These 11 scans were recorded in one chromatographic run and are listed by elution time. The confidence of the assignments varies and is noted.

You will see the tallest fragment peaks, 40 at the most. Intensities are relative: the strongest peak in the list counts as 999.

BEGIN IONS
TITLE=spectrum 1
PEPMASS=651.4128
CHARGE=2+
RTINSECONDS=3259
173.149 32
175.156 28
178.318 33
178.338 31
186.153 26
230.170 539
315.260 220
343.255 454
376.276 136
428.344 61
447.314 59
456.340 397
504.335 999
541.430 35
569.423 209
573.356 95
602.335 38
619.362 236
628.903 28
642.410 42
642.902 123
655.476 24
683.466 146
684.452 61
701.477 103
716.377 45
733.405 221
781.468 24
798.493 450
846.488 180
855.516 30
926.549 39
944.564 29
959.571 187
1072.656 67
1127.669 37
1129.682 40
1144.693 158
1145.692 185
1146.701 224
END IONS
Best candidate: [TMT6plex]-LLLNENK[TMT6plex] (0.30)
Peak identities:
m/z 230.170: whole tag
m/z 315.260: a1
m/z 343.255: b1
m/z 376.276: y1
m/z 428.344: a2
m/z 456.340: b2
m/z 541.430: a3
m/z 569.423: b3
m/z 602.335: y3-NH3
m/z 619.362: y3
m/z 642.410: p-H2O^2+
m/z 642.902: p-NH3^2+
m/z 683.466: b4
m/z 716.377: y4-NH3
m/z 733.405: y4
m/z 846.488: y5
m/z 926.549: b6
m/z 959.571: y6

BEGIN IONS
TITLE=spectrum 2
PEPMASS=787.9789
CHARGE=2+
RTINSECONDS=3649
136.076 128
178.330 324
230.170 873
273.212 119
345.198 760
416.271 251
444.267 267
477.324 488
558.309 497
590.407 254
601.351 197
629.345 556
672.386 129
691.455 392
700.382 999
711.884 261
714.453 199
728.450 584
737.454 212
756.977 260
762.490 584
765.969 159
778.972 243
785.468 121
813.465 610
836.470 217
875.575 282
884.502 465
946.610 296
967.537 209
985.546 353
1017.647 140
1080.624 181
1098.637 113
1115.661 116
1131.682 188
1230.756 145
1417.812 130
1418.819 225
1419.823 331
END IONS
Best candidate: [TMT6plex]-DREIEILTK[TMT6plex] (0.30)
Peak identities:
m/z 230.170: whole tag
m/z 345.198: b1
m/z 477.324: y2
m/z 590.407: y3
m/z 778.972: p-H2O^2+
m/z 967.537: b6-H2O
m/z 985.546: b6
m/z 1080.624: b7-H2O
m/z 1098.637: b7
m/z 1230.756: y8

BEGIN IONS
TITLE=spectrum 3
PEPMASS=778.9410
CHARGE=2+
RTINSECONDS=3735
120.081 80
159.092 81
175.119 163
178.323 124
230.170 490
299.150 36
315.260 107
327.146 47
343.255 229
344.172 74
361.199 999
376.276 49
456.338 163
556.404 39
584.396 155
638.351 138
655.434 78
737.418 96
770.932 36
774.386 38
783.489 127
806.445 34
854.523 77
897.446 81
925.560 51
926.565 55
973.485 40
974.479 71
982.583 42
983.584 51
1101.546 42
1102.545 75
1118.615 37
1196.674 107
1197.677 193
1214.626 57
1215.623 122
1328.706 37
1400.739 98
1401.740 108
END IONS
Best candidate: no reliable match

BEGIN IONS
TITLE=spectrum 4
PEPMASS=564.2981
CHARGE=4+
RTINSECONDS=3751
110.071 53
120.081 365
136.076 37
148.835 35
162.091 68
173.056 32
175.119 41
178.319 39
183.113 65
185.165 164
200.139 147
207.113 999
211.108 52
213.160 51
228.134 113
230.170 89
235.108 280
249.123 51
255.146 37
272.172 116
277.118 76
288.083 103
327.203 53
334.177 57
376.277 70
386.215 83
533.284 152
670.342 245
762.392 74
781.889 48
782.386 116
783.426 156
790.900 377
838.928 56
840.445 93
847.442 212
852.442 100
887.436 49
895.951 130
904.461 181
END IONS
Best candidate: none found

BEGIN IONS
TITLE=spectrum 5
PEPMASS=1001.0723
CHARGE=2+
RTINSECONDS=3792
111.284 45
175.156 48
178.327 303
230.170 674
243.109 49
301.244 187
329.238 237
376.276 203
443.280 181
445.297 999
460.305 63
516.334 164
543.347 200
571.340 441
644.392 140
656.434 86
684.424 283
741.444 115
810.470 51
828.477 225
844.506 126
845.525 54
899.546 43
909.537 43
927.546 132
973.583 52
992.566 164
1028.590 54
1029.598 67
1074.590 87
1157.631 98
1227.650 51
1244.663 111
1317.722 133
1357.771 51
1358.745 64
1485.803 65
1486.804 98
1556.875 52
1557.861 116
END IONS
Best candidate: none found

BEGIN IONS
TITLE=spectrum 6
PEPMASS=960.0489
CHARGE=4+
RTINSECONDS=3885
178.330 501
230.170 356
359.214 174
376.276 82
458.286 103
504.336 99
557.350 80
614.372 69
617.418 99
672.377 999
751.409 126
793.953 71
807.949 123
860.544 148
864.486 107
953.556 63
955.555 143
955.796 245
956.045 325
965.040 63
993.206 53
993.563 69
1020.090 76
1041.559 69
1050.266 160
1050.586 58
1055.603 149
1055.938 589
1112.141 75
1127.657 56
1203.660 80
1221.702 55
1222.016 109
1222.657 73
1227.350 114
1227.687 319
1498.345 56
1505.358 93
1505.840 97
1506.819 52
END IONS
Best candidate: no confident match

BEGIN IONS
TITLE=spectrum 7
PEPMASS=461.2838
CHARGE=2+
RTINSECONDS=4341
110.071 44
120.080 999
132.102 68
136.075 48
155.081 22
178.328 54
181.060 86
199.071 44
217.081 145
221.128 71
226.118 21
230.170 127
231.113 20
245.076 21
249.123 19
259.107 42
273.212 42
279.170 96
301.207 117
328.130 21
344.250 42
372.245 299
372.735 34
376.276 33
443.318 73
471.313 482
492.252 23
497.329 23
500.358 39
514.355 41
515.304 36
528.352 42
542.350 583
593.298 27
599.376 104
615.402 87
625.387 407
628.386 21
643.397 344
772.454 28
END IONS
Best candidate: no confident match

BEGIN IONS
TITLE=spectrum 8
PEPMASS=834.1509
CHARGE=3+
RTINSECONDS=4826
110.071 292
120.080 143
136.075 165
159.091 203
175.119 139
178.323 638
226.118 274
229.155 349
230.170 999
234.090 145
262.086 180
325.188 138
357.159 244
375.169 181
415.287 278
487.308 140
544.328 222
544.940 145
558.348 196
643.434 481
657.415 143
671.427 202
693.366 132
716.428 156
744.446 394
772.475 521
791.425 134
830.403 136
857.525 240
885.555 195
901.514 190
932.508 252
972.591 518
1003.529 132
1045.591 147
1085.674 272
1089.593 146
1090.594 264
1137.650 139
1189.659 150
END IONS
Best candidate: unidentified

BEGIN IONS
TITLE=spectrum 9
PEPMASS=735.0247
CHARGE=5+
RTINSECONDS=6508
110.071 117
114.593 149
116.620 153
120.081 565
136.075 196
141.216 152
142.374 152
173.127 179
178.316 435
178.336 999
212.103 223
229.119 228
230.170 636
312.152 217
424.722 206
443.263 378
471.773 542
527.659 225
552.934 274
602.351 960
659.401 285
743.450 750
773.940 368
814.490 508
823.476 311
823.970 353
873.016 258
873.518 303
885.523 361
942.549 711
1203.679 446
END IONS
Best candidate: no peptide assigned

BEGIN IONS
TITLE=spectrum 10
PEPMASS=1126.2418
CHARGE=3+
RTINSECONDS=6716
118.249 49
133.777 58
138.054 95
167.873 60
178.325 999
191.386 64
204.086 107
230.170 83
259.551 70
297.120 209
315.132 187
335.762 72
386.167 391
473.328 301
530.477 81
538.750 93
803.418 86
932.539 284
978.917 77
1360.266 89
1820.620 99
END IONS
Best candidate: [Acetyl]-GSQALPPGPMQTLIFFDMEATGLPFSQPK[TMT6plex] (0.60)
Peak identities:
m/z 230.170: whole tag
m/z 297.120: b3-H2O
m/z 315.132: b3
m/z 386.167: b4
m/z 473.328: y2
m/z 932.539: y6

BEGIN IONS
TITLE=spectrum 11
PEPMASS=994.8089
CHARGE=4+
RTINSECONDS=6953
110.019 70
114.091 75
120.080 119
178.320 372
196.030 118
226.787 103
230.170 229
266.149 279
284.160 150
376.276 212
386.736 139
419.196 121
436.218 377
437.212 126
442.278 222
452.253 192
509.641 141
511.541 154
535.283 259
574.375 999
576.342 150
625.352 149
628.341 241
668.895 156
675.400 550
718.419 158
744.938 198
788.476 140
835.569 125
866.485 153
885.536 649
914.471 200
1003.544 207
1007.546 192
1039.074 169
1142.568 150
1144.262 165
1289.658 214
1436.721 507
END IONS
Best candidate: no peptide assigned

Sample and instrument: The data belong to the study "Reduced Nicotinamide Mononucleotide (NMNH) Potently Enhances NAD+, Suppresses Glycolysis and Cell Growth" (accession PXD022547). The sample was obtained from Homo sapiens. Proteins extracted in 8 M urea, reduced, alkylated, trypsin digested 14 h, TMT sixplex labelled, pooled, desalted, HPLC fractionated; nano-LC-MS/MS on Orbitrap Fusion Lumos in data-dependent acquisition. The sample: material: cultured cells. The protease used was trypsin. Mass spectrometer Orbitrap Fusion Lumos, fragmentation HCD.